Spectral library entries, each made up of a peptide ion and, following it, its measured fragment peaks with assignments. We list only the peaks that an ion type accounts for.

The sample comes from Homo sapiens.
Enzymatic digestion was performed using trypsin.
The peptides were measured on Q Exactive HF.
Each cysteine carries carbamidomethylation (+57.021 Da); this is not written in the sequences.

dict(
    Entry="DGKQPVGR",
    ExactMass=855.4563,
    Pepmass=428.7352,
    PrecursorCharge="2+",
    peaks=[(101.07, 1273, "imm. Q"), (112.09, 514, "imm. R-NH3"), (145.06, 401, "a2"), (158.09, 798, "y1-NH3"), (173.06, 514, "b2"), (175.12, 3096, "y1"), (215.11, 747, "y2-NH3"), (232.14, 2784, "y2"), (283.14, 5827, "b3-H2O"), (301.15, 2733, "b3"), (314.18, 2246, "y3-NH3"), (331.21, 1043, "y3"), (342.71, 1100, "y6^2"), (362.71, 1167, "y7-NH3^2"), (371.22, 2787, "y7^2"), (382.21, 512, "QPVG internal"), (410.25, 1253, "y4-H2O"), (411.20, 2056, "b4-H2O"), (412.18, 1773, "b4-NH3"), (419.73, 1080, "precursor-H2O^2"), (420.22, 1903, "precursor-NH3^2"), (539.29, 6391, "y5-NH3"), (556.32, 10000, "y5"), (741.44, 467, "y7")]
)
Estimated confidence: confident

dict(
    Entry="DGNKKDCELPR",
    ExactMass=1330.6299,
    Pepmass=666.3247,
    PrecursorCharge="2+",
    peaks=[(175.12, 7524, "y1"), (255.15, 1898, "y2-NH3"), (272.17, 3604, "y2"), (523.28, 1615, "y8^2"), (608.81, 5924, "y10^2"), (657.81, 6090, "precursor-NH3^2"), (658.31, 6472, "b6"), (674.33, 3566, "y5"), (789.36, 10000, "y6"), (917.45, 9758, "y7")]
)
Estimated confidence: confident